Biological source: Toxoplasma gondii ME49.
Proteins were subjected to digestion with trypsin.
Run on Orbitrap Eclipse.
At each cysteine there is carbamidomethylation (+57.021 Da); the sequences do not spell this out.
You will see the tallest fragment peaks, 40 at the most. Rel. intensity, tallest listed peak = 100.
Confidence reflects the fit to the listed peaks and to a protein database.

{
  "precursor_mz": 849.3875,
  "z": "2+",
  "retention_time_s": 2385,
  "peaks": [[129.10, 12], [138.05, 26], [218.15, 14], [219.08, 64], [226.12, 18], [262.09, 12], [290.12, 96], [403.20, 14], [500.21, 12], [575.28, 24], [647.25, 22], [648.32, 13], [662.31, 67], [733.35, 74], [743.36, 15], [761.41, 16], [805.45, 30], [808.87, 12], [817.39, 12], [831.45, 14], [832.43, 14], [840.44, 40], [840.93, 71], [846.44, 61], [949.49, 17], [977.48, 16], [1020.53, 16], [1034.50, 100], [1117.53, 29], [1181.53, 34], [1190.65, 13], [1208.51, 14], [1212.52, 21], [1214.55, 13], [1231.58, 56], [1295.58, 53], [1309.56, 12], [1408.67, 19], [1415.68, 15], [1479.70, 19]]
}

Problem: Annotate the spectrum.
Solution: 218.15 -> y2, 575.28 -> y5, 662.31 -> y6, 733.35 -> y7, 846.44 -> y8, 977.48 -> y9, 1034.50 -> y10, 1181.53 -> y11, 1295.58 -> y12, 1408.67 -> y13, 1479.70 -> y14, 219.08 -> b2, 290.12 -> b3, 403.20 -> b4, 129.10 -> y1-H2O, 1117.53 -> y11-CH4SO, 1231.58 -> y12-CH4SO, 226.12 -> b3-CH4SO, 500.21 -> b5-NH3, 647.25 -> b6-NH3, 817.39 -> parent-CH4SO 2+, 262.09 -> internal-NM(ox)

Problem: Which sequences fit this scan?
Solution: AM(ox)ALNM(ox)GMLASNDQAK (0.99)

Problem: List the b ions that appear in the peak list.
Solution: b2, b3 and b4.

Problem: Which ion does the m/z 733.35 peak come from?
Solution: The m/z 733.35 peak is y7, meaning the last 7 residues (ASNDQAK), charge 1+.